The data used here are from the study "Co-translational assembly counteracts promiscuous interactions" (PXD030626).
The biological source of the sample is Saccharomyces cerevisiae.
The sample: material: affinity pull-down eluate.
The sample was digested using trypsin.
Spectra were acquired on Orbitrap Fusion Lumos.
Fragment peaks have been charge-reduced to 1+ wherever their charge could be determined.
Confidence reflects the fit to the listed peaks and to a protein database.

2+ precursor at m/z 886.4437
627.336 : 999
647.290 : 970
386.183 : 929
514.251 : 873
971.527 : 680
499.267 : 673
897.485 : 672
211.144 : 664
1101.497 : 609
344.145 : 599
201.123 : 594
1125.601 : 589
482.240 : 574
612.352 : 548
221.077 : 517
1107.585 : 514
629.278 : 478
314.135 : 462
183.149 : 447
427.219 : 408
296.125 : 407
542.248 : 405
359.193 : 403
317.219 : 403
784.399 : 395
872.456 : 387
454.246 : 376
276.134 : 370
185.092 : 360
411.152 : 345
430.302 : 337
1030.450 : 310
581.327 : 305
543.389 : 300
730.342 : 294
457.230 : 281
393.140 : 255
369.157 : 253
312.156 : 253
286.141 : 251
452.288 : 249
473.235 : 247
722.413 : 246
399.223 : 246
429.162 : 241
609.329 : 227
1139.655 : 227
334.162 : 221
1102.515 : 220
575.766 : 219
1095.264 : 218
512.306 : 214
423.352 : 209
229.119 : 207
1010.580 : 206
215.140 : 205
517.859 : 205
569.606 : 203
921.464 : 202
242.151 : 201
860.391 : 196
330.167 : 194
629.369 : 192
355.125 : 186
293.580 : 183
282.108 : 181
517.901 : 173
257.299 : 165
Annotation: y2 at 221.077; y3 at 334.162; y6 at 647.290; b3 at 386.183; b4 at 499.267; b5 at 612.352; b7 at 784.399; b8 at 897.485; b10 at 1125.601; y6-H2O at 629.278; b3-NH3 at 369.157; b4-NH3 at 482.240; b10-H2O at 1107.585; internal-IN(deam)G at 286.141; internal-PSE-H2O at 296.125; internal-SEL-H2O at 312.156; internal-PSE at 314.135; internal-SEL at 330.167; internal-IIN(deam)G at 399.223; internal-PSEL at 427.219; internal-DPSE at 429.162; internal-PSELS at 514.251
Match: QWAIIN(deam)GIIDPSELSD
Posterior probability: 0.95
Calculated monoisotopic mass: 1770.8676 Da | Share of listed intensity explained: 42% | Bond coverage: 8 of 15 | From protein: D-arabinono-1,4-lactone oxidase (ALO1, P54783) | Protein positions: 511-526 | Organism: Saccharomyces cerevisiae | Precursor neutral mass: 1770.873 Da | Residues whose order the peaks leave open: Q1-A3, N6-G7, I9-D10, P11-E13, S15-D16